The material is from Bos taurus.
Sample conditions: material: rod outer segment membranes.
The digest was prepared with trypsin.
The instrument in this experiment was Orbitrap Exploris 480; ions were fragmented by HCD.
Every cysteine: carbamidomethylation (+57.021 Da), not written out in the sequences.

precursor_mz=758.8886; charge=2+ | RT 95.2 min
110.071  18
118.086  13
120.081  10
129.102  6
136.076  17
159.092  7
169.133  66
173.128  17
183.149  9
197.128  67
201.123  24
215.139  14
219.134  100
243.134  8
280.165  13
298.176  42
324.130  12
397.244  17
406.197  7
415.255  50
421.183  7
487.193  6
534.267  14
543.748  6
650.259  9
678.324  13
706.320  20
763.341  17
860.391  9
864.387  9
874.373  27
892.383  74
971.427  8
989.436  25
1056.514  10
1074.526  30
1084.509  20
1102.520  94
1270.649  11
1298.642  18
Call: EIYYHGEPIPVTV [confident, 99%]
Calculated mass: 1515.7609 Da
Precursor mass error: +1.1 ppm
Matched intensity: 90%
Backbone bonds with an ion: 9 of 12
Organism: Bos taurus
Peptide ends: one end was not made by the enzyme
Residues whose order the peaks leave open: E1-I2, Y4-H5, P10-V11
Peak labels:
ion	m/z
immonium H	110.071
y_1	118.086
immonium Y	136.076
internal PV-CO	169.133
internal PV	197.128
y_2-H2O	201.123
a_2	215.139
y_2	219.134
b_2	243.134
internal PVT-H2O	280.165
internal PVT	298.176
internal HGE	324.130
y_4-H2O	397.244
b_3	406.197
y_4	415.255
internal HGEP	421.183
internal YHGE	487.193
a_5	678.324
b_5	706.320
b_6	763.341
a_7	864.387
b_7-H2O	874.373
b_7	892.383
b_8-H2O	971.427
b_8	989.436
a_9	1074.526
b_9-H2O	1084.509
b_9	1102.520
a_11	1270.649
b_11	1298.642